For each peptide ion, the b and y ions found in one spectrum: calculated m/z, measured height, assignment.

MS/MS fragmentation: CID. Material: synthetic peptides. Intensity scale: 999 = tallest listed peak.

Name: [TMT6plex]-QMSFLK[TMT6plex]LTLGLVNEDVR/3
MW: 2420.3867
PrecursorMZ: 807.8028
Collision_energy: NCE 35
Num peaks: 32
274.187 170 y2
358.229 30 b1
389.214 10 y3
489.269 20 b2
507.783 10 y9++
558.306 20 y10++
576.301 30 b3
597.359 100 b6++
632.300 20 y5
653.901 60 b7++
704.425 170 b8++
723.370 40 b4
731.368 30 y6
760.967 130 b9++
789.478 200 b10++
793.477 60 y12++
836.454 30 b5
844.452 20 y7
846.020 130 b11++
850.019 10 y13++
895.554 80 b12++
901.474 70 y8
923.554 20 y14++
952.576 50 b13++
967.070 40 y15++
1014.558 50 y9
1017.097 50 b14++
1032.590 70 y16++
1074.611 999 b15++
1115.605 30 y10
1124.145 60 b16++
1228.690 20 y11

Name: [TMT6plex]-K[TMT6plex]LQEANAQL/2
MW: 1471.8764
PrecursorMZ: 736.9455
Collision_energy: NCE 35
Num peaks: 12
479.310 130 b4++
514.829 90 b5++
571.850 390 b6++
587.428 60 b1
607.369 470 b7++
671.398 999 b8++
700.512 30 b2
828.571 50 b3
957.613 60 b4
1028.651 60 b5
1142.693 50 b6
1213.730 110 b7

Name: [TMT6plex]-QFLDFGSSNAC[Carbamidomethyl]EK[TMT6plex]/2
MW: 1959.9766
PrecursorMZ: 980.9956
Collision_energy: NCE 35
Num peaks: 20
358.229 130 b1
376.276 110 y1
505.318 230 y2
618.381 160 b3
665.349 100 y3
733.408 999 b4
736.386 90 y4
850.429 80 y5
880.477 160 b5
937.498 210 b6
1024.530 160 b7
1081.515 290 y8
1111.562 30 b8
1225.605 70 b9
1228.583 869 y9
1296.642 60 b10
1343.610 250 y10
1456.673 170 b11
1585.715 110 b12
1603.762 210 y12

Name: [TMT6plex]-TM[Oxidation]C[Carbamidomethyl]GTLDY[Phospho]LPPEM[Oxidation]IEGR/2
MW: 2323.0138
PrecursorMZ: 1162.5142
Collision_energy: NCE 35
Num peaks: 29
361.183 20 y3
472.729 10 y8++
474.267 40 y4
478.253 30 b2
621.302 90 y5
638.284 20 b3
695.305 20 b4
750.345 10 y6
796.353 50 b5
815.365 10 y13++
843.876 10 y14++
847.398 100 y7
909.437 70 b6
944.451 999 y8
997.409 30 y16++
1024.464 440 b7
1057.535 110 y9
1267.494 110 b8
1300.564 410 y10
1380.578 749 b9
1415.591 90 y11
1477.631 40 b10
1528.675 50 y12
1629.723 20 y13
1686.745 60 y14
1703.726 70 b12
1850.761 10 b13
1963.845 10 b14
1993.811 10 y16

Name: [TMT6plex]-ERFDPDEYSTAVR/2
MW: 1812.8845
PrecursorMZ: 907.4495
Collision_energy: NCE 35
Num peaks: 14
515.314 30 b2
696.367 70 y6
728.347 70 y12++
735.341 30 b10++
770.859 40 b11++
777.409 999 b4
820.394 30 b12++
825.410 290 y7
989.489 230 b6
1037.490 889 y9
1118.532 50 b7
1152.517 10 y10
1299.585 30 y11
1639.780 70 b12

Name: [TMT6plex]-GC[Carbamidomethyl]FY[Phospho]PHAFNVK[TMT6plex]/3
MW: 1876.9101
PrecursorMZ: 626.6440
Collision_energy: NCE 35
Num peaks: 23
287.192 10 b1
376.276 310 y1
447.222 70 b2
472.779 40 y6++
475.344 140 y2
521.306 100 y7++
536.220 999 b6++
571.738 480 b7++
589.387 270 y3
594.291 440 b3
642.821 10 y8++
645.272 110 b8++
702.294 250 b9++
716.355 10 y9++
736.456 450 y4
751.828 160 b10++
796.370 20 y10++
807.493 350 y5
837.320 220 b4
934.373 10 b5
944.552 30 y6
1041.604 10 y7
1071.432 10 b6

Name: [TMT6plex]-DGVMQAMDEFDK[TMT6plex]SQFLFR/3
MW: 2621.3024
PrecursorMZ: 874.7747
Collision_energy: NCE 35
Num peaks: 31
345.197 129 b1
402.219 64 b2
435.271 32 y3
501.287 193 b3
577.848 741 y7++
582.340 64 y4
632.328 161 b4
635.361 64 y8++
708.896 129 y9++
710.398 64 y5
760.386 193 b5
773.417 999 y10++
797.430 97 y6
830.930 64 y11++
831.423 258 b6
913.447 129 b12++
931.969 129 y13++
956.963 32 b13++
962.464 64 b7
995.998 129 y14++
1020.992 161 b14++
1061.519 258 y15++
1077.491 483 b8
1094.526 193 b15++
1139.563 354 y17++
1151.068 161 b16++
1154.688 97 y7
1206.533 97 b9
1224.603 290 b17++
1269.715 32 y8
1468.629 258 b11

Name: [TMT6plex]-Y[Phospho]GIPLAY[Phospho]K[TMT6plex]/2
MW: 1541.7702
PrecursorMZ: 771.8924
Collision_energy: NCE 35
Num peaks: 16
376.276 130 y1
450.743 20 y5++
473.200 100 b1
530.221 130 b2
535.796 20 y7++
619.305 130 y2
643.305 789 b3
690.343 150 y3
740.358 100 b4
803.427 50 y4
853.442 130 b5
900.479 999 y5
924.479 110 b6
1013.563 40 y6
1070.585 120 y7
1167.509 70 b7

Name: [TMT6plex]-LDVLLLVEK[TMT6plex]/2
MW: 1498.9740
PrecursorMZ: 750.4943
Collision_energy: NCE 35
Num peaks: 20
343.254 140 b1
359.239 10 y4++
376.276 480 y1
458.281 999 b2
472.323 20 y6++
505.318 539 y2
521.857 10 y7++
557.350 450 b3
579.371 10 y8++
604.387 679 y3
670.434 689 b4
717.471 659 y4
783.518 689 b5
830.555 589 y5
896.602 749 b6
943.639 509 y6
995.670 450 b7
1042.707 789 y7
1124.713 300 b8
1157.734 350 y8

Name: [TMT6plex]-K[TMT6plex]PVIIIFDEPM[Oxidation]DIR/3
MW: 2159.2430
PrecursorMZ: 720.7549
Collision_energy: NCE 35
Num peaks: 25
288.203 147 y2
294.218 59 b1++
342.744 29 b2++
392.278 206 b3++
448.820 411 b4++
505.362 676 b5++
561.904 500 b6++
587.428 147 b1
635.439 235 b7++
647.318 264 y5
689.358 88 y11++
692.952 999 b8++
757.473 500 b9++
776.361 206 y6
783.549 29 b3
891.388 147 y7
896.633 88 b4
937.031 88 b12++
993.573 29 b13++
1009.717 88 b5
1038.456 206 y8
1122.802 59 b6
1151.540 88 y9
1264.624 29 y10
1513.939 29 b9